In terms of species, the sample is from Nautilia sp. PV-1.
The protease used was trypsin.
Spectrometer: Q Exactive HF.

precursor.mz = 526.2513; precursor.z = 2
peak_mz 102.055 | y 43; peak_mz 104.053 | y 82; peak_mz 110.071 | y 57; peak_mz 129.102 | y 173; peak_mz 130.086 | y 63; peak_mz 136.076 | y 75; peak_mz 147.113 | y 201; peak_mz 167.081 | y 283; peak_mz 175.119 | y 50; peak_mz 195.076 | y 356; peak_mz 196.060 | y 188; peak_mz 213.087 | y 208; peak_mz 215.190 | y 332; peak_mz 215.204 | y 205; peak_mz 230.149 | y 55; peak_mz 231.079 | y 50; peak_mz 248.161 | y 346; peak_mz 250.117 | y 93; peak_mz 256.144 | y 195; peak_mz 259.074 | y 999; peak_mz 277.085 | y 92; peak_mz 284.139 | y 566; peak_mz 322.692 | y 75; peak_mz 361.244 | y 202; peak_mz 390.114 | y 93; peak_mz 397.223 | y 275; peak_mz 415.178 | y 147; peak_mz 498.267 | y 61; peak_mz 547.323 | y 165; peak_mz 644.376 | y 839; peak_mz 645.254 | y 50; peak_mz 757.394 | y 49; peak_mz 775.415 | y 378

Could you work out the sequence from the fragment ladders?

The precursor has m/z 526.2513 and charge 2+, which gives a neutral mass of 1050.488 Da.

The y series goes from the C-terminus, and its starting value is water plus a proton (19.018):
y1 147.113: +128.095 = K
y2 248.161: +101.048 = T
y3 361.244: +113.083 = L/I
y4 547.323: +186.079 = W
y5 644.376: +97.053 = P
y6 775.415: +131.039 = M
MH+ exceeds the last y ion by 276.08, corresponding to a gap that could be E + M(+15.99)

Partial sequence: [276.08]MPWLTK. Each L may be isoleucine.

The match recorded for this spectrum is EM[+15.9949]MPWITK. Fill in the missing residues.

276.08 Da is EM[+15.9949], whose residues add up to 276.078.
The whole peptide comes to 1050.488 Da, against 1050.488 measured.

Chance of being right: 99%
Assignments: 147.11 -> y1, 248.16 -> y2, 361.24 -> y3, 547.32 -> y4, 644.38 -> y5, 322.69 -> y5++, 775.42 -> y6, 277.09 -> b2, 129.10 -> y1-H2O, 130.09 -> y1-NH3, 230.15 -> y2-H2O, 213.09 -> b2-CH4SO, 259.07 -> b2-H2O, 390.11 -> b3-H2O, 102.06 -> a1, 256.14 -> PW-CO internal, 284.14 -> PW internal, 397.22 -> PWI internal, 415.18 -> MPW internal, 498.27 -> PWIT internal, 104.05 -> immonium M